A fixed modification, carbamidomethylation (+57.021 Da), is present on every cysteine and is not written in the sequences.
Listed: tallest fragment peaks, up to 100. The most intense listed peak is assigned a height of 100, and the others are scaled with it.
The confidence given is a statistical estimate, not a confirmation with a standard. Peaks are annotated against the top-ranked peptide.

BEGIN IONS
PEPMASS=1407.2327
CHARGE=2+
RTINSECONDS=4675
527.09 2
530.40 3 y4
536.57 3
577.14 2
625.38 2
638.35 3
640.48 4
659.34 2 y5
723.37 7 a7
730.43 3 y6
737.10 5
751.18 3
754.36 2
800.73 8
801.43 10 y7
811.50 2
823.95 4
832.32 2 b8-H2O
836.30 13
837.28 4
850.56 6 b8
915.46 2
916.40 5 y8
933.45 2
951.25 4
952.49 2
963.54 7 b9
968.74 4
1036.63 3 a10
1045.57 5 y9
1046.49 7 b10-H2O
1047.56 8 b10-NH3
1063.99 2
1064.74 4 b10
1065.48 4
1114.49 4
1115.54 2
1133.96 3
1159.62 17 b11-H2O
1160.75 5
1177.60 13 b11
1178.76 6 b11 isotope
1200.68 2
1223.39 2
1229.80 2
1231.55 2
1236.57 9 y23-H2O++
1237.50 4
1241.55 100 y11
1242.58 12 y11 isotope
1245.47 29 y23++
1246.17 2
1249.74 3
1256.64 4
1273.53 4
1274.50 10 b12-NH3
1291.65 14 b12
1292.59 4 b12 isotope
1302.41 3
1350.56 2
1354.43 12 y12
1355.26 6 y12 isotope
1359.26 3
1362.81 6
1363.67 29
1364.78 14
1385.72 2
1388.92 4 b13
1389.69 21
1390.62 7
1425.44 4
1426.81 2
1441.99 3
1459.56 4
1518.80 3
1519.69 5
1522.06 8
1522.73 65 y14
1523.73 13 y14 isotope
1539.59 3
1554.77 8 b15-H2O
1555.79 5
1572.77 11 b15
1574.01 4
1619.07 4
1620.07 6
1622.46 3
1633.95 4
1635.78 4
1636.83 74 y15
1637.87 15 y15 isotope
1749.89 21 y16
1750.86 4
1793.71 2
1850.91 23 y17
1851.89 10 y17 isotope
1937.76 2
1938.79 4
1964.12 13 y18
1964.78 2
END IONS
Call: LPIPDSQVLTINPALPVEDAAEDYAR[Label:13C(6)]
Est. probability: 99%
Not ruled out: none in contention
Modified residues: a heavy SILAC label on R26
Mass error: -2.9 ppm
Explained intensity: 66%
Bond coverage: 15 of 25
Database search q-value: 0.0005
Organism: Mus musculus
Measured neutral mass: 2812.451 Da
Stretches of unproven order: L1-I3, P4-V8, P16-V17, D23-R26

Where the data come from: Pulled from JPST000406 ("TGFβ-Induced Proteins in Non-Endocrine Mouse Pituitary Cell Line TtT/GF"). The analysed material came from Mus musculus. Sample conditions: strain: TtT/GF; material: cultured cells; silac mix: vehicle (light) and TGFβ (heavy); fraction: fraction 1. Digestion protease: trypsin. Analysis was carried out on LTQ Orbitrap. Fragment tolerance: 0.5 m/z.